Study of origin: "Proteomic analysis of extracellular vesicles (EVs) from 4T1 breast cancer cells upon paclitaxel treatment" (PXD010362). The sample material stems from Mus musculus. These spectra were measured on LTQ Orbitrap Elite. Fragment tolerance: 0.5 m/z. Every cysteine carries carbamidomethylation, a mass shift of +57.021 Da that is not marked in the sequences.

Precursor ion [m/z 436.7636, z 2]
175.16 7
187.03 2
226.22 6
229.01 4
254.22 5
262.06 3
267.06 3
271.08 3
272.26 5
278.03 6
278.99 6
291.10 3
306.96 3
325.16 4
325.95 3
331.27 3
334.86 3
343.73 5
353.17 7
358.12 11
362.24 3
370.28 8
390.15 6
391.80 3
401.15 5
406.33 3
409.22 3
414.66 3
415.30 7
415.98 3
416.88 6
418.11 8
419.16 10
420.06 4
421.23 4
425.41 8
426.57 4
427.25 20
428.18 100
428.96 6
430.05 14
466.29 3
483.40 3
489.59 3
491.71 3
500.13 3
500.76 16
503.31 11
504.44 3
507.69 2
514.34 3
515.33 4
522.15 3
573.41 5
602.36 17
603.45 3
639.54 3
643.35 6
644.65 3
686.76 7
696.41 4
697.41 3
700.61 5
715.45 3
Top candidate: (ac)-VEVSKLR
Match confidence: 85%
Other contenders: none found
Elemental formula: C38H69N11O12
Calculated monoisotopic mass: 871.5127 Da
Intensity explained: 34%
Bond coverage: 3 of 6
Protein: Centrosomal protein of 290 kDa (Cep290, Q6A078)
Residues: 1144-1150
Species: Mus musculus
Neutral mass: 871.513 Da
Order not shown by the fragments: V1-E2, S4-L6
Explained peaks: 428.18 is prec-H2O++, 602.36 is y5, 503.31 is y4, 370.28 is b3, 175.16 is y1, 504.44 is y4 isotope, 603.45 is y5 isotope